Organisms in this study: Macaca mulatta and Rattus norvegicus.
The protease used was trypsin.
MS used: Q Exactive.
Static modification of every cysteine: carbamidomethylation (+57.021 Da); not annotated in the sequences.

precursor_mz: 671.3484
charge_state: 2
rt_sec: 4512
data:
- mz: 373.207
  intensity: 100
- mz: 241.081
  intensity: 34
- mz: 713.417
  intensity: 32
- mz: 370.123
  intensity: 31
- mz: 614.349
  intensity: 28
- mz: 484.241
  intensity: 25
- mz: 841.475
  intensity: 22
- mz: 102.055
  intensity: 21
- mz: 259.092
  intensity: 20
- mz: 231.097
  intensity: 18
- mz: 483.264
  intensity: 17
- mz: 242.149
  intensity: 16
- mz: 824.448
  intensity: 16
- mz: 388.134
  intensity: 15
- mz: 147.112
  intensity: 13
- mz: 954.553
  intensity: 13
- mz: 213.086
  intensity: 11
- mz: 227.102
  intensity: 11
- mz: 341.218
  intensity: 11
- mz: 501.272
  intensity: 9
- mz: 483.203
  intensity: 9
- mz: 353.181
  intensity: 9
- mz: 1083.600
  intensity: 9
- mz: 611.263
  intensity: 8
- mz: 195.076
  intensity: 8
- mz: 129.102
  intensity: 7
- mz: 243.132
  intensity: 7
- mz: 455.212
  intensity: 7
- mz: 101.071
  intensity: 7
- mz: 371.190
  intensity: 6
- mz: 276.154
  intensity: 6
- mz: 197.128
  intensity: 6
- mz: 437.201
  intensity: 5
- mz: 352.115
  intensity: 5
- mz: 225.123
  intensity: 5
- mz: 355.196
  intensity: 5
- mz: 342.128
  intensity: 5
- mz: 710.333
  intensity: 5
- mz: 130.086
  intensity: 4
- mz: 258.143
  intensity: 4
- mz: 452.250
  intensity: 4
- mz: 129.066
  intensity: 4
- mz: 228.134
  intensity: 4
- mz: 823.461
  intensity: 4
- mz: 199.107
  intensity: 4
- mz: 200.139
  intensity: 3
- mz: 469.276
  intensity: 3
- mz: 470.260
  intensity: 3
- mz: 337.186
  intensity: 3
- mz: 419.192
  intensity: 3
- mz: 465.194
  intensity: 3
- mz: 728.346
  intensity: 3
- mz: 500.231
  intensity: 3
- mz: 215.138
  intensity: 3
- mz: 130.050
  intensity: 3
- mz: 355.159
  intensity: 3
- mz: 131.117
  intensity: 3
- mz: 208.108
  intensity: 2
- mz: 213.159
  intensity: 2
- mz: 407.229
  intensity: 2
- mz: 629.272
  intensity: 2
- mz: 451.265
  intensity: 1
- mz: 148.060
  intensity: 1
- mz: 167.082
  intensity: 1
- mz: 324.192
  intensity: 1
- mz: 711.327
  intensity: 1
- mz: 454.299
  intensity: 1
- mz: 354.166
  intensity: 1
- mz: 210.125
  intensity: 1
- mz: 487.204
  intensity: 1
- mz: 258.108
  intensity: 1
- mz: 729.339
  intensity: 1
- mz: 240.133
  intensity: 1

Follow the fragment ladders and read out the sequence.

The precursor ion (m/z 671.3484, charge 2+) has a neutral mass of 1340.682 Da.

Take water plus a proton (19.018) as the start and read the y series from the C-terminus:
y1 147.112: +128.094 = K
y2 276.154: +129.042 = E
y3 373.207: +97.053 = P
y5 614.349: +241.142 = possibly L/I + Q (order not shown)
y6 713.417: +99.068 = V
y7 841.475: +128.058 = Q
y8 954.553: +113.078 = L/I
y9 1083.600: +129.047 = E
Remainder from the last y ion to MH+: 258.09 = possibly E + E

Take a proton (1.007) as the start and read the b series from the N-terminus:
b2 259.092: +258.085 = possibly E + E
b3 388.134: +129.042 = E
b5 629.272: +241.138 = possibly L/I + Q (order not shown)
b6 728.346: +99.074 = V

What the steps support is [258.085 Da]ELQV[241.142 Da]PEK; they leave the rest open. I and L are not distinguished.

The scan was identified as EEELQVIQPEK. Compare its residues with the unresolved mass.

- EE: calculated 258.085, observed 258.085
- IQ: calculated 241.143, observed 241.142
Total: 1340.682 Da calculated, 1340.682 Da from the precursor.

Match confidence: 0.99
Peak assignments: 101.071 -> immonium Q; 102.055 -> a(1); 129.102 -> y(1)-18; 130.086 -> y(1)-17; 147.112 -> y(1); 199.107 -> internal PE-28; 200.139 -> internal QV-28; 213.159 -> internal VI; 215.138 -> internal EL-28; 225.123 -> internal EL-18; 227.102 -> internal PE; 228.134 -> internal QV; 231.097 -> a(2); 241.081 -> b(2)-18; 242.149 -> internal LQ; 243.132 -> internal EL; 258.143 -> y(2)-18; 259.092 -> b(2); 276.154 -> y(2); 341.218 -> internal LQV; 353.181 -> internal ELQ-18; 355.159 -> internal QPE; 355.196 -> y(3)-18; 370.123 -> b(3)-18; 371.190 -> internal ELQ; 373.207 -> y(3); 388.134 -> b(3); 454.299 -> internal LQVI; 469.276 -> internal QVIQ; 470.260 -> internal ELQV; 483.203 -> b(4)-18; 484.241 -> y(4)-17; 500.231 -> internal EELQ; 611.263 -> b(5)-18; 614.349 -> y(5); 629.272 -> b(5); 710.333 -> b(6)-18; 713.417 -> y(6); 728.346 -> b(6); 823.461 -> y(7)-18; 824.448 -> y(7)-17; 841.475 -> y(7); 954.553 -> y(8); 1083.600 -> y(9)